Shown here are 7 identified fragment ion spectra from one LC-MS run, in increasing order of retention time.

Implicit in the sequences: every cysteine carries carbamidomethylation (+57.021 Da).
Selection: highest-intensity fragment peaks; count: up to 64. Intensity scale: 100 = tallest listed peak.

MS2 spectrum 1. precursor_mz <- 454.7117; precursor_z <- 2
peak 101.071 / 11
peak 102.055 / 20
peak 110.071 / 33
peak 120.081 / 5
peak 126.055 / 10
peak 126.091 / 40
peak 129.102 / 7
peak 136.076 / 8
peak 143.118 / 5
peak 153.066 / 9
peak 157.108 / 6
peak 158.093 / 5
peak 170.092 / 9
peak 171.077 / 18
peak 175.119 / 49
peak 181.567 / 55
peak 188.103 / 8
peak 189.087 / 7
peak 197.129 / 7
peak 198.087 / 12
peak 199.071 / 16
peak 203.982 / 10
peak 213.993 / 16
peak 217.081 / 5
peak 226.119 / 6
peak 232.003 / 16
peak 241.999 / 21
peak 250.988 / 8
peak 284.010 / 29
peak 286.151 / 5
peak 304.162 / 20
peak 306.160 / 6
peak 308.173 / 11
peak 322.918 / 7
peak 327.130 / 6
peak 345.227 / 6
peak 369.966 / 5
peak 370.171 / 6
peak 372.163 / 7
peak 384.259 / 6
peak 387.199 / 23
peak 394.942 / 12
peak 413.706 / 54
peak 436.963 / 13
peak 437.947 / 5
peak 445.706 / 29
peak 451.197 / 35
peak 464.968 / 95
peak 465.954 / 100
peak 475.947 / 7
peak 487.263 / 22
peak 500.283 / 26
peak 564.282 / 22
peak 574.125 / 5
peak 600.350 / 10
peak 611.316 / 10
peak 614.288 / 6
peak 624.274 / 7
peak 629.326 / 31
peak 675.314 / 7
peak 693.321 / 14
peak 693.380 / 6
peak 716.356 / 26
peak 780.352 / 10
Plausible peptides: {"QSELM[Oxidation]ER": 0.99}
Modifications: oxidation on M5
Elemental formula: C35H61N11O15S
Calculated monoisotopic mass: 907.4069 Da
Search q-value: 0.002
Source protein: Nucleoporin NUP82 (NUP82, P40368)
Residues: 595-601
Taxon: Saccharomyces cerevisiae
Fragment annotation: 175.119 y1; 451.197 y3; 629.326 y5-CH4SO; 445.706 precursor-H2O(2+); 716.356 y6-CH4SO; 500.283 y4-CH4SO; 387.199 y3-CH4SO; 564.282 y4; 304.162 y2; 102.055 Imm-E; 199.071 b2-NH3; 693.321 y5; 198.087 b2-H2O; 101.071 a1; 780.352 y6; 188.103 a2; 675.314 y5-H2O; 157.108 y1-H2O; 327.130 b3-H2O; 286.151 y2-H2O; 158.093 y1-NH3

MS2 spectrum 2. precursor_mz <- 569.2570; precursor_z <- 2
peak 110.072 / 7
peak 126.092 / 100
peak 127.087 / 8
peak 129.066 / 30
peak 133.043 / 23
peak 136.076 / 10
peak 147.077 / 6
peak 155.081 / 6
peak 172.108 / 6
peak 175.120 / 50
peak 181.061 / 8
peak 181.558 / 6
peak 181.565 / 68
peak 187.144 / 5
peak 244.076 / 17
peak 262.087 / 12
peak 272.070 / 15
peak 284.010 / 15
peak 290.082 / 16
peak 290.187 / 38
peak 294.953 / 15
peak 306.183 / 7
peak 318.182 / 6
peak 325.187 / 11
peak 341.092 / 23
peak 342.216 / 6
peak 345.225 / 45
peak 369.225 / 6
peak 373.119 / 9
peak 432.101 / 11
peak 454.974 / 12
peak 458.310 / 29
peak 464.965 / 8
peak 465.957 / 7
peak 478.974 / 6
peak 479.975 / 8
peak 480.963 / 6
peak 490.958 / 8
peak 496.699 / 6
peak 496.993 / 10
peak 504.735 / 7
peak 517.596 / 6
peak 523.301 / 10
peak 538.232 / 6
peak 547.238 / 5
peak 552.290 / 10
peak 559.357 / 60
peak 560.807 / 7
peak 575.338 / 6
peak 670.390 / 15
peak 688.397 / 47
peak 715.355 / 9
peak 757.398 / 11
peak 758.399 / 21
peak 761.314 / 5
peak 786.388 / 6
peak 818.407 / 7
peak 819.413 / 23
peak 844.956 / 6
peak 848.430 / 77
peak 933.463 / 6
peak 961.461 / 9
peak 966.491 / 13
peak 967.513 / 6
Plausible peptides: {"ECCETIK[Acetyl]R": 0.99}
Modifications: acetylation on K7
Elemental formula: C44H76N14O17S2
Calculated monoisotopic mass: 1136.4954 Da
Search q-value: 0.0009
Source protein: Phosphatidylinositol 3-kinase VPS34 (VPS34, P22543)
Residues: 543-550
Taxon: Saccharomyces cerevisiae
Fragment annotation: 126.092 Imm-K(ac)-NH3; 848.430 y6; 559.357 y4; 175.120 y1; 688.397 y5; 345.225 y2; 458.310 y3; 133.043 Imm-C(cam); 290.082 b2; 670.390 y5-H2O; 272.070 b2-H2O; 262.087 a2; 432.101 b3-H2O; 504.735 y7(2+)

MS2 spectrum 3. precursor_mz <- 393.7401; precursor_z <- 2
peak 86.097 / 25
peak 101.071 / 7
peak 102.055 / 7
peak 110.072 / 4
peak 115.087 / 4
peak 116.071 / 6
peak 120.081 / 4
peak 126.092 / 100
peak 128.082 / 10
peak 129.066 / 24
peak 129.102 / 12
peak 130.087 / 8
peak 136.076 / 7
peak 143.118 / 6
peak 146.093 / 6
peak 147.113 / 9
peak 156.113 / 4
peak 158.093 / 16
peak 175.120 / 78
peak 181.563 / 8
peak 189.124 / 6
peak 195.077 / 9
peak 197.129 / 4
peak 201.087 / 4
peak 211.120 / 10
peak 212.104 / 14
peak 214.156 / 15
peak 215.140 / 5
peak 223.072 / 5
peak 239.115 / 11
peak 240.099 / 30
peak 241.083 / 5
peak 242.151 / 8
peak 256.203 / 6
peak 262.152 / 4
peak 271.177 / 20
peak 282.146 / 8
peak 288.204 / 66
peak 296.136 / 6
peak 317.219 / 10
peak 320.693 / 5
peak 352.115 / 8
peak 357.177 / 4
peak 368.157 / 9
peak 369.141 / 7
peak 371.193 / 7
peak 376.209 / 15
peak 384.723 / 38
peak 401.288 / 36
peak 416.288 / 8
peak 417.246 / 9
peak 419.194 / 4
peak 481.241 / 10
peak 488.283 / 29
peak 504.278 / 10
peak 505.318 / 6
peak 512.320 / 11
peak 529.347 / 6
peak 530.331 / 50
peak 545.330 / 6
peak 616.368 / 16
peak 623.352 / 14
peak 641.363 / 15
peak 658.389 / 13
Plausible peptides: {"K[Acetyl]AEVGLK": 0.90}
Modifications: acetylation on K1
Elemental formula: C35H63N9O11
Calculated monoisotopic mass: 785.4647 Da
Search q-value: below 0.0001
Fragment annotation: 126.092 Imm-K(ac)-NH3; 86.097 Imm-L/I; 616.368 y6; 214.156 a2; 129.102 y1-H2O; 317.219 y3; 147.113 y1; 130.087 y1-NH3; 242.151 b2; 416.288 y4; 102.055 Imm-E; 371.193 b3; 143.118 a1; 545.330 y5

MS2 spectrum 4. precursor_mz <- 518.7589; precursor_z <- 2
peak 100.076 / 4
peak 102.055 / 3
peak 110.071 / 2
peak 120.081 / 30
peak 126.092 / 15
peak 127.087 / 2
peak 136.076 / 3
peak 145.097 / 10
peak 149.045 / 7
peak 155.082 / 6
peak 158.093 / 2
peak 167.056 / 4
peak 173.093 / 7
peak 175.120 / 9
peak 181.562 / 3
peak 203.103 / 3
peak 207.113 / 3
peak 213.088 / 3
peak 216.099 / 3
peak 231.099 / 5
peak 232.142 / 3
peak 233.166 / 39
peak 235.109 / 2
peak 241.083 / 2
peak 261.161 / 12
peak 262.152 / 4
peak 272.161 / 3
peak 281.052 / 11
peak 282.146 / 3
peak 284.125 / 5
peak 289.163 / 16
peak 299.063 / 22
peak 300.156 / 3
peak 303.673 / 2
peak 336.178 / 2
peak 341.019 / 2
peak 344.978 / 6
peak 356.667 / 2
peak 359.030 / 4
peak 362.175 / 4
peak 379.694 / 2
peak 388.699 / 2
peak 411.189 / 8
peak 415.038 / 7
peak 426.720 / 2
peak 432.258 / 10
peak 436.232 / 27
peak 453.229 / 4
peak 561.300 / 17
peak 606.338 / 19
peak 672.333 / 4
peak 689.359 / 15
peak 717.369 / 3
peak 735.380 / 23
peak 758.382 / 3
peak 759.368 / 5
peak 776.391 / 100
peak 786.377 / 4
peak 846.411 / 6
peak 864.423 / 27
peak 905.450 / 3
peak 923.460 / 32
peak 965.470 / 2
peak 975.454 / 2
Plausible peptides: {"ATEEK[Acetyl]FGGR": 0.99}
Modifications: acetylation on K5
Elemental formula: C44H69N13O16
Calculated monoisotopic mass: 1035.4985 Da
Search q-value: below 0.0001
Source protein: RNA-binding protein NAB6 (NAB6, Q03735)
Residues: 837-845
Taxon: Saccharomyces cerevisiae
Fragment annotation: 120.081 Imm-F; 436.232 y4; 864.423 y7; 735.380 y6; 606.338 y5; 289.163 y3; 126.092 Imm-K(ac)-NH3; 145.097 a2; 175.120 y1; 173.093 b2; 155.082 b2-H2O; 846.411 y7-H2O; 284.125 b3-H2O; 102.055 Imm-E; 717.369 y6-H2O; 232.142 y2; 303.673 y5(2+); 158.093 y1-NH3; 965.470 y8

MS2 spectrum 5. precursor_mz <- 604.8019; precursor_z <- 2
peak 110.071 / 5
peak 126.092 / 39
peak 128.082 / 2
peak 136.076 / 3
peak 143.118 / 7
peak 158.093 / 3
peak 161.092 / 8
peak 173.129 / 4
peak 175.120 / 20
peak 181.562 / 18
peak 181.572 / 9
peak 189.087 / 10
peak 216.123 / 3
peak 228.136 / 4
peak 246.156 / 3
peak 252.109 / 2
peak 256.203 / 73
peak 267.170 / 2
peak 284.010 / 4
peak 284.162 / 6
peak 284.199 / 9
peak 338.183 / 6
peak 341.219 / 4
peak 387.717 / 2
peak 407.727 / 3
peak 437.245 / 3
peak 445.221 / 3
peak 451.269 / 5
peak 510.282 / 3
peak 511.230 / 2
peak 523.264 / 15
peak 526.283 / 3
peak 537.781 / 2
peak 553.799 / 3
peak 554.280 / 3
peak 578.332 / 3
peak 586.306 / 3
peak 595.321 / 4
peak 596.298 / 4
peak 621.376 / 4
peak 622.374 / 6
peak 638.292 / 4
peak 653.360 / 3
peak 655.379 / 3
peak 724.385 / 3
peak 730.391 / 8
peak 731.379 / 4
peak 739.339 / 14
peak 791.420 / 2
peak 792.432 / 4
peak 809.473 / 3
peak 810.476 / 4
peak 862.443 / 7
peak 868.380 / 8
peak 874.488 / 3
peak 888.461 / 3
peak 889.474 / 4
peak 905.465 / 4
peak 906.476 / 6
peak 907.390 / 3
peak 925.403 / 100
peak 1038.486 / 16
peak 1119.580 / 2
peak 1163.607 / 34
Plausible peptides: {"K[Acetyl]IGETDYNAR": 0.99}
Modifications: acetylation on K1
Elemental formula: C51H81N15O19
Calculated monoisotopic mass: 1207.5833 Da
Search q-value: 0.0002
Source protein: Kinesin-like protein KIP2 (KIP2, P28743)
Residues: 331-340
Taxon: Saccharomyces cerevisiae
Fragment annotation: 925.403 y8; 256.203 a2; 126.092 Imm-K(ac)-NH3; 175.120 y1; 1038.486 y9; 523.264 y4; 739.339 y6; 284.199 b2; 868.380 y7; 143.118 a1; 638.292 y5; 341.219 b3; 158.093 y1-NH3; 907.390 y8-H2O; 246.156 y2; 136.076 Imm-Y; 554.280 b5-NH3; 511.230 y9-NH3(2+); 267.170 b2-NH3

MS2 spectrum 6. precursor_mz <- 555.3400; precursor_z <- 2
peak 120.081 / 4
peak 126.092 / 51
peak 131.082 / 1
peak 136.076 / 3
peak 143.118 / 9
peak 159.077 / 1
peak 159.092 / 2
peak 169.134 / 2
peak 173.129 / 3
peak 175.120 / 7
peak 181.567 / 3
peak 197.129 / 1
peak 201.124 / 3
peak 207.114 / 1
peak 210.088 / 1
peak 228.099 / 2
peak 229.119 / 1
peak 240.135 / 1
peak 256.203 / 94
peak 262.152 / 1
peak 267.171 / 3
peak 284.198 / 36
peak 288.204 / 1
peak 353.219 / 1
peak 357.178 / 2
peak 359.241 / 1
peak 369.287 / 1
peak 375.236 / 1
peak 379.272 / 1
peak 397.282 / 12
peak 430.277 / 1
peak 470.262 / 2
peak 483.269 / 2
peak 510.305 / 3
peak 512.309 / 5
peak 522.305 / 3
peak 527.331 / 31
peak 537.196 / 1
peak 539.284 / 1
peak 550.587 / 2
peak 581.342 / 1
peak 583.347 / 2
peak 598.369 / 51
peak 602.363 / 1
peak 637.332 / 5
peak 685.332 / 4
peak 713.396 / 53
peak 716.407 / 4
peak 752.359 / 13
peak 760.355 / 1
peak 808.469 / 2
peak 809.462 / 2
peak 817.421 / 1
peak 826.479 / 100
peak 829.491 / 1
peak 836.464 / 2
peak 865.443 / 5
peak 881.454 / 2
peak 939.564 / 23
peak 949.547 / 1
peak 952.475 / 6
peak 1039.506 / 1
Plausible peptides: {"K[Acetyl]ILDAALAPR": 0.99}
Modifications: acetylation on K1
Elemental formula: C50H88N14O14
Calculated monoisotopic mass: 1108.6604 Da
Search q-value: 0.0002
Source protein: Putative uncharacterized protein YCL042W (YCL042W, P25572)
Residues: 5-14
Taxon: Saccharomyces cerevisiae
Fragment annotation: 826.479 y8; 256.203 a2; 713.396 y7; 598.369 y6; 126.092 Imm-K(ac)-NH3; 284.198 b2; 527.331 y5; 939.564 y9; 397.282 b3; 143.118 a1; 175.120 y1; 512.309 b4; 267.171 b2-NH3; 510.305 y5-NH3; 201.124 internal LD-CO; 583.347 b5; 808.469 y8-H2O; 229.119 internal LD; 375.236 b7-H2O(2+); 581.342 y6-NH3; 379.272 b3-H2O; 369.287 a3; 353.219 internal ALAP

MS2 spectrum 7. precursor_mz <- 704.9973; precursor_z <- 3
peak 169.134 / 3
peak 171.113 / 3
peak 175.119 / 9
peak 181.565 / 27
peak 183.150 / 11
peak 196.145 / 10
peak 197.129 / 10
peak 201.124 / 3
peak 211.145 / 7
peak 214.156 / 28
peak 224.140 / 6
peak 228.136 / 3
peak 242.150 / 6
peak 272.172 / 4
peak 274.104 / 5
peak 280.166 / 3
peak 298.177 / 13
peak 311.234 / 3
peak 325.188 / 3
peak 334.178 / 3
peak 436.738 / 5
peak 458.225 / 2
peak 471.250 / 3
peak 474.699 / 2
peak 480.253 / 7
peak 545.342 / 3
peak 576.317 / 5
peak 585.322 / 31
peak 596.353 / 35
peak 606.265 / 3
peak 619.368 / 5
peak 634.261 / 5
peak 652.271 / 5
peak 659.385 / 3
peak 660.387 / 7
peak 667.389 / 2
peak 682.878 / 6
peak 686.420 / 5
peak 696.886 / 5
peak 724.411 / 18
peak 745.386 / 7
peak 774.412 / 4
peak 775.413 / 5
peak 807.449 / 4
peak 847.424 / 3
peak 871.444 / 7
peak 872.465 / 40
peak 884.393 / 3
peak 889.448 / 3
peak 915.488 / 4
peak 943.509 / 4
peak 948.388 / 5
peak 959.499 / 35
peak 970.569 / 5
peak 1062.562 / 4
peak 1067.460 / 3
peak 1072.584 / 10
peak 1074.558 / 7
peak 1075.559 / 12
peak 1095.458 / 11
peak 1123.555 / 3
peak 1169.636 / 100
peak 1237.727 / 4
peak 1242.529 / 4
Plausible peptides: {"M[Oxidation]TGNHLYDFFM[Oxidation]GAPLNPR": 0.99}
Modifications: oxidation on M1 and oxidation on M11
Elemental formula: C94H137N25O27S2
Calculated monoisotopic mass: 2111.9557 Da
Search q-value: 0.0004
Source protein: Delta(24(24(1)))-sterol reductase ERG4 (ERG4, P25340)
Residues: 204-221
Taxon: Saccharomyces cerevisiae
Fragment annotation: 596.353 y5; 724.411 y7; 1095.458 b9; 175.119 y1; 871.444 y8; 948.388 b8; 807.449 y8-CH4SO; 1242.529 b10; 272.172 y2; 1067.460 a9; 884.393 b8-CH4SO; 667.389 y6; 474.699 b8(2+)
Apparently also in the isolation window: QIPLSPDQMILR [z=2] - 242.150 b2; 660.387 y5; 775.413 y6; 872.465 y7; 959.499 y8; 1072.584 y9; 1169.636 y10

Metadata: The origin of the sample is Saccharomyces cerevisiae. Recorded for this sample: material: cells; medium: medium lacking leucine and uracil. Digestion: trypsin. Setup: Orbitrap Eclipse, HCD.